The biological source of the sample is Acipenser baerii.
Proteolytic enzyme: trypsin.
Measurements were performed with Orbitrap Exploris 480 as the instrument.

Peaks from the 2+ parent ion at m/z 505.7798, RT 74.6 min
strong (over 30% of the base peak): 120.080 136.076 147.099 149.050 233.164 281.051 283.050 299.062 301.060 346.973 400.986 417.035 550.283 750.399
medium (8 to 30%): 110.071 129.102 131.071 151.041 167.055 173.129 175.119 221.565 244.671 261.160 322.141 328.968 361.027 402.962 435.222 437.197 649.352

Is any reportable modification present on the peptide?
Yes, the peptide carries methylthio (MMTS) blocking on C6.

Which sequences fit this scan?
FLTVLC(+45.99)IR [99%]

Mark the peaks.
120.080 imm. F; 175.119 y1; 233.164 a2; 261.160 b2; 437.197 y3; 550.283 y4; 649.352 y5; 750.399 y6